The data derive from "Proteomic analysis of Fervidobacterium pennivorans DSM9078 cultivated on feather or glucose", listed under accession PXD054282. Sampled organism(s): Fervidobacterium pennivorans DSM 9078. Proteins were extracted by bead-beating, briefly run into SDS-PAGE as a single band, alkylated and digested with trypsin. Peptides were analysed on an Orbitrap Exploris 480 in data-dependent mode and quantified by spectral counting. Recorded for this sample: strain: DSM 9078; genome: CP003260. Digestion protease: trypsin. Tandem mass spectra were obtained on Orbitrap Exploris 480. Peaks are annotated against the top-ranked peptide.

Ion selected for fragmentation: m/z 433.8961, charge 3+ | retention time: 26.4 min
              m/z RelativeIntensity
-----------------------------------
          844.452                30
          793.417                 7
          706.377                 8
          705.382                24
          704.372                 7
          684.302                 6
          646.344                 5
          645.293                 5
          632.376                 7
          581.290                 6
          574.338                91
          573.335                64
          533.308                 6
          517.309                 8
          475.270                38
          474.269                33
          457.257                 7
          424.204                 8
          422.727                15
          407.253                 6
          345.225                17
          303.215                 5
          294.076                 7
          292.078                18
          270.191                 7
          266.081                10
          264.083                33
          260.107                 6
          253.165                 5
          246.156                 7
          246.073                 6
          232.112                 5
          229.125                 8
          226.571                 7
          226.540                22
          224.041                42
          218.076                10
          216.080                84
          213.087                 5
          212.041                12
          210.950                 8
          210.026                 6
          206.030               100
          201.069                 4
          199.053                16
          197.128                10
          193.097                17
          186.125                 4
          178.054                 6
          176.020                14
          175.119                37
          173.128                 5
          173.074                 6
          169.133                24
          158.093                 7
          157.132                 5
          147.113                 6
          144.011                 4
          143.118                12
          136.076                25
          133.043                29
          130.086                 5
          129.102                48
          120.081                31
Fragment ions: 175.12 [y1]; 303.22 [y2]; 533.31 [y4]; 632.38 [y5]; 844.45 [y7]; 422.73 [y7^2+]; 260.11 [b2]; 158.09 [y1-17]; 232.11 [a2]; 133.04 [Imm-C(cam)]
Best match: VC(cam)PVPDVETKR
Confidence: fair